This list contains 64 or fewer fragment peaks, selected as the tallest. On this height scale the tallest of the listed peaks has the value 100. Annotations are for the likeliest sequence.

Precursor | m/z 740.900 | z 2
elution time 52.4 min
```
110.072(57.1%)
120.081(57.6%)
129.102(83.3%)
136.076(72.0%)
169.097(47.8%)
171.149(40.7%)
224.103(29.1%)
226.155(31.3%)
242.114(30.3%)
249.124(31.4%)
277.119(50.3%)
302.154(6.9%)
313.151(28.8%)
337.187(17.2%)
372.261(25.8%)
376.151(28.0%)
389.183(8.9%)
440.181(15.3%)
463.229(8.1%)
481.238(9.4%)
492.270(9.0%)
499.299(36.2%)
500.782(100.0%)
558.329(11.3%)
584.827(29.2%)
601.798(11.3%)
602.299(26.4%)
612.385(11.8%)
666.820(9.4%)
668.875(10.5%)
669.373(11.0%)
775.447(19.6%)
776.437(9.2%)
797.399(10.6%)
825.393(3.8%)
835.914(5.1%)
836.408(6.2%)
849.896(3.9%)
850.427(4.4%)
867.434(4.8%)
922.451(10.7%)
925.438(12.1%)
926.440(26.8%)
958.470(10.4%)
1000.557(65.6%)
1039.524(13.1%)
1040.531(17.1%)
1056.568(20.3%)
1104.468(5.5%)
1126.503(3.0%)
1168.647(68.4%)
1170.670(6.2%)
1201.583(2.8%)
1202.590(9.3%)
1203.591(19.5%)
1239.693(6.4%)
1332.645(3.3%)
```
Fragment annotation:
y5	499.30
y6 +L	612.39
y7 +Y	775.45
y9 +PQ	1000.56
y9++	500.78
y11 +PA	1168.65
y11++	584.83
y12 +A	1239.69
y13++ +P	668.88
b3 +GSP	242.11
b4 +A	313.15
b6 +PA	481.24
y9-NH3++	492.27
b3-H2O	224.10
b6-H2O	463.23
internal-PA	169.10
internal-PAPA	337.19
internal-PQY	389.18
imm. Y	136.08
y13++ isotope	669.37
ID: GSPAPAPQYLPVAGR
Conf.: very strong
Formula: C67H105N19O19
Monoisotopic mass: 1479.7834 Da
Explained intensity: 47%
Bonds covered: 7 of 14
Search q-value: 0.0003
Source protein: Homologous recombination OB-fold protein (Hrob, Q32P12)
Protein's organism: Mus musculus
Stretches of unproven order: G1-S2, P5-A6, P7-Q8, P11-R15

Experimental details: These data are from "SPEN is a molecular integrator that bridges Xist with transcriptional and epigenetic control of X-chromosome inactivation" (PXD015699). Sampled organism(s): Mus musculus. Sample conditions: material: nuclear extract; extract: GFP-trap immunoprecipitate. Peptides were produced with trypsin as the protease. Recorded with HCD fragmentation (instrument: Q Exactive HF-X).